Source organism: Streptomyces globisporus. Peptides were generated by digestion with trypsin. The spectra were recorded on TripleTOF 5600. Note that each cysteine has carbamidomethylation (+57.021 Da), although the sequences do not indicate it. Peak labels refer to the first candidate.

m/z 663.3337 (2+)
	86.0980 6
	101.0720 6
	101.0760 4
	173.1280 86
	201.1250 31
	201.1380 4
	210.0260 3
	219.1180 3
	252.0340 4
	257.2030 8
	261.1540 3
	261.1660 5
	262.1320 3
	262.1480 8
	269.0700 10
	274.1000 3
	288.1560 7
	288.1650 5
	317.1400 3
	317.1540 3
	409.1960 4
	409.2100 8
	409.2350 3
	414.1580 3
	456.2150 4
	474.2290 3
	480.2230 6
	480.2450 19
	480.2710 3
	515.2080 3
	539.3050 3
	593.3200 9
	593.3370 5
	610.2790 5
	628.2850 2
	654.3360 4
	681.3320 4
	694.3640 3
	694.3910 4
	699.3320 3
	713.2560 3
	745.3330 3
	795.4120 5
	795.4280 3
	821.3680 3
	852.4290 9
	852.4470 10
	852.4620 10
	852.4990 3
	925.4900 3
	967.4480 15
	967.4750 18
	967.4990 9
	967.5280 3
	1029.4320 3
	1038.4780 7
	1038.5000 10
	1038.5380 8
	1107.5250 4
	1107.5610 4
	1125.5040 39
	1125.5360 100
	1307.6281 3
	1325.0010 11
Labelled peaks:
  409.2100 y(3) +FDK
  480.2450 y(4) +A
  593.3370 y(5) +I
  795.4280 y(7) +TT
  852.4470 y(8) +G
  967.4750 y(9) +D
  1038.5000 y(10) +A
  1125.5360 y(11) +S
  201.1250 b(2) +TV
  288.1560 b(3) +S
  1107.5250 y(11)-H2O
  456.2150 b(5)-H2O
  173.1280 a(2)
  654.3360 precursor-H2O^2+
  86.0980 Imm-L/I
Best match: TVSADGTTIAFDK, probability 99%
Chemical formula: C57H92N14O22 | Monoisotopic mass: 1324.6511 Da | Precursor error: +1.3 ppm | Organism: Streptomyces globisporus | Order not fixed by the main ion series: T1-V2, F11-K13